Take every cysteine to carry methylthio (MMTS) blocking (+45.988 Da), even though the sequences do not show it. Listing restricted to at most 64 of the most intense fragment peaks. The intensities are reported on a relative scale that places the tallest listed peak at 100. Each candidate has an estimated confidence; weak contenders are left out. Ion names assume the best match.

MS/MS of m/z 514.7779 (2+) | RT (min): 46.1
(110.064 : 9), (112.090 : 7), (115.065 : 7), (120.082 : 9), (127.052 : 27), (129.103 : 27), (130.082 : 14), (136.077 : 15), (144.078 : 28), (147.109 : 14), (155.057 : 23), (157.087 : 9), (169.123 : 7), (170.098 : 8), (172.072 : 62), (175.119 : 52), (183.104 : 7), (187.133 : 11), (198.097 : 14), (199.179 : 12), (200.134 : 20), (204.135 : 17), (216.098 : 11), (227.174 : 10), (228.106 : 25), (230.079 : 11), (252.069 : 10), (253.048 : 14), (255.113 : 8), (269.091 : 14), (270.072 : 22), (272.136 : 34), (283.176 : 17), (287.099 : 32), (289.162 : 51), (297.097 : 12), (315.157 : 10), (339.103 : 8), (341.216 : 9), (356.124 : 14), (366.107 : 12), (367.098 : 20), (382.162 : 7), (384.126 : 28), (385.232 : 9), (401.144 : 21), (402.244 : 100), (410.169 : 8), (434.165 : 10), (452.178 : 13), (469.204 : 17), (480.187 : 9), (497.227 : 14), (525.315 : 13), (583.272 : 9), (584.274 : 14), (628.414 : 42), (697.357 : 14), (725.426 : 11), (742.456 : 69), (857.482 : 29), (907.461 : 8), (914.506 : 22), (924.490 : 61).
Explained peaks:
y1 175.119
y2 289.162
y3 402.244
y5 628.414
y6 742.456
y7 857.482
y8 914.506
b2 172.072
b3 287.099
b4 401.144
y2-17 272.136
y6-17 725.426
b3-18 269.091
b3-17 270.072
a2 144.078
internal IL-28 199.179
internal IL 227.174
internal DN 230.079
internal NIL 341.216
Assignment: NGDNILINR (prob. 0.99)
Modified residues: none; Calculated monoisotopic mass: 1027.5411 Da; Precursor error: +0.2 ppm; Explained intensity: 50%; Bonds covered: 7 of 8; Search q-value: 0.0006; Precursor neutral mass: 1027.541 Da

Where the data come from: The biological source of the sample is Solanum tuberosum. The study compares tuber proteomes of potato cultivars and diploid Solanum hybrid clones that are highly resistant or susceptible to the soft-rot bacterium Dickeya solani. Tubers were wounded and inoculated with bacteria, mock-inoculated with water, or left intact, and sampled 8 hours later for label-free proteomics. Lyophilized tuber tissue solubilized in ammonium bicarbonate/SDS, acetone precipitated, Lys-C and trypsin digested; nanoACQUITY BEH C18 nano-LC (5-35% acetonitrile, 180 min) coupled to Q Exactive, data-dependent MS/MS. Sample details: material: tuber tissue. Cleaved with trypsin. Mass spectrometer used: Q Exactive.